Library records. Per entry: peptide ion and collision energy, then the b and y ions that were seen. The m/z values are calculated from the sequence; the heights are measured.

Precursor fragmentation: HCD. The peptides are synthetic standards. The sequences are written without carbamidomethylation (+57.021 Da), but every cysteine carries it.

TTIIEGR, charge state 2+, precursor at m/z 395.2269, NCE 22
203.103[420] = b2+|232.140[100] = y2+|294.179[140] = y5++|316.187[40] = b3+|344.703[40] = y6++|361.183[250] = y3+|429.271[20] = b4+|474.267[710] = y4+
587.351[1000] = y5+|688.399[80] = y6+

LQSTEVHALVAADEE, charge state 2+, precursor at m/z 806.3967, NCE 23
148.060[170] = y1+|242.150[750] = b2+|277.103[390] = y2+|329.182[110] = b3+|392.130[500] = y3+|430.230[20] = b4+|433.722[10] = b8++|463.167[370] = y4+
490.264[40] = b9++|534.204[710] = y5+|539.798[90] = b10++|559.272[50] = b5+|575.317[140] = b11++|610.835[140] = b12++|633.273[240] = y6+|658.341[60] = b6+
668.349[570] = b13++|685.825[30] = y13++|732.870[640] = b14++|746.357[50] = y7+|749.855[70] = y14++|795.400[100] = b7+|817.394[30] = y8+|866.437[170] = b8+
954.453[90] = y9+|979.521[470] = b9+|1053.521[80] = y10+|1078.589[1000] = b10+|1149.626[550] = b11+|1182.564[60] = y11+|1220.663[480] = b12+|1283.611[80] = y12+
1335.690[320] = b13+|1370.643[440] = y13+|1464.733[50] = b14+

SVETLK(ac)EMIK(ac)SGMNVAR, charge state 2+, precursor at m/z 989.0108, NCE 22
175.119[120] = y1+|246.156[360] = y2+|459.267[200] = y4+|647.329[530] = y6+|734.361[1000] = y7+|829.430[150] = b7+|831.439[140] = y14++|904.467[770] = y8+
960.471[440] = b8+|1017.551[450] = y9+|1073.555[370] = b9+|1148.591[350] = y10+|1243.660[530] = b10+|1277.634[500] = y11+|1330.692[150] = b11+|1447.740[370] = y12+

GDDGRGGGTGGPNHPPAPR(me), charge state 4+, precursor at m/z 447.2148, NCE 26
173.056[180] = b2+|276.169[250] = y5++|288.083[10] = b3+|300.500[90] = y8+++|344.698[20] = y6++|401.720[50] = y7++|450.246[70] = y8++|454.277[130] = y4+
478.757[120] = y9++|500.259[410] = y16+++|507.267[380] = y10++|538.601[1000] = y17+++|551.330[320] = y5+|557.791[60] = y11++|576.944[30] = y18+++|672.270[20] = b8+
802.432[30] = y7+

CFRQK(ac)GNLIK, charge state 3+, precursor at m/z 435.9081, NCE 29
147.113[1000] = y1+|232.607[80] = b3++|244.166[30] = y4++|260.197[270] = y2+|308.106[30] = b2+|373.281[90] = y3+|381.689[130] = b5++|410.200[40] = b6++
464.207[90] = b3+|467.222[360] = b7++|487.324[120] = y4+|499.809[610] = y8++|523.764[220] = b8++|544.345[510] = y5+|573.343[780] = y9++|592.266[480] = b4+
714.451[50] = y6+|819.393[100] = b6+|933.436[370] = b7+|1046.520[150] = b8+

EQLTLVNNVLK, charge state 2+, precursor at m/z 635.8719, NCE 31
147.113[170] = y1+|258.108[690] = b2+|260.197[180] = y2+|359.265[80] = y3+|371.193[140] = b3+|400.255[10] = y7++|450.779[20] = y8++|472.240[50] = b4+
473.308[110] = y4+|585.324[30] = b5+|587.351[600] = y5+|686.420[920] = y6+|799.504[730] = y7+|900.551[1000] = y8+|1013.635[650] = y9+|1124.631[30] = b10+

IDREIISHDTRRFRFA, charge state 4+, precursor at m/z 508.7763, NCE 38
229.118[40] = b2+|237.123[50] = y2+|257.635[80] = b4++|314.177[50] = b5++|318.519[760] = y7+++|348.701[50] = y5++|356.861[60] = y8+++|385.219[110] = b3+
393.224[30] = y3+|402.548[120] = y9+++|426.751[20] = y6++|431.558[130] = y10+++|469.253[330] = y11+++|477.275[600] = y7++|482.764[40] = b8++|498.271[80] = b12+++
506.948[70] = y12+++|514.262[690] = b4+|534.789[200] = y8++|540.293[150] = y4+|549.962[30] = y13+++|601.996[30] = y14+++|603.318[280] = y9++|627.346[1000] = b5+
640.338[160] = y15+++|646.834[400] = y10++|696.394[30] = y5+|703.376[100] = y11++|740.430[140] = b6+|824.439[30] = y13++|827.462[110] = b7+|1079.548[140] = b9+